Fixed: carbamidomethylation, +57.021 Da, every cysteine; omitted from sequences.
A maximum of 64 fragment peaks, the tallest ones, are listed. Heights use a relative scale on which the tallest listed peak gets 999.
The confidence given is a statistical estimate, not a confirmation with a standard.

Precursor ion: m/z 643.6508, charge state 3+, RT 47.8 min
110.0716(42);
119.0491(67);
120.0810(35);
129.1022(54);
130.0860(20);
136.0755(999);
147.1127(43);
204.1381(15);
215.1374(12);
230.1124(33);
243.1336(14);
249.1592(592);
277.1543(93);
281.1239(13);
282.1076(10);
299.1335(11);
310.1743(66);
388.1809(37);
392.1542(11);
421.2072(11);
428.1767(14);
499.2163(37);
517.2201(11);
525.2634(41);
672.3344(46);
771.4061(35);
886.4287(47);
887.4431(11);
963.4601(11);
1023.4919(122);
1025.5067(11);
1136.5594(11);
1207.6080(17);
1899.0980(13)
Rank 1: YLQ[Deamidated]STQAIHDVFSQYK, low; YLQSTQ[Deamidated]AIHDVFSQYK, low
From protein: Actin-histidine N-methyltransferase (SETD3, Q86TU7) | Observed mass: 1927.931 Da
Fragment matches under the best match: 110.07 imm(H); 120.08 imm(F); 129.10 y1-H2O; 130.09 y1-NH3; 136.08 imm(Y); 147.11 y1; 215.14 internal LQ[Deamidated]-CO; 230.11 internal TQ; 243.13 internal LQ[Deamidated]; 249.16 a2; 277.15 b2; 310.17 y2; 388.18 b3-H2O; 421.21 y3-NH3; 525.26 y4; 672.33 y5; 771.41 y6; 886.43 y7; 1023.49 y8; 1025.51 b9-H2O; 1136.56 y9; 1207.61 y10

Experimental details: Species: Homo sapiens. Enzyme used for proteolysis: trypsin. Fragmentation mode: HCD.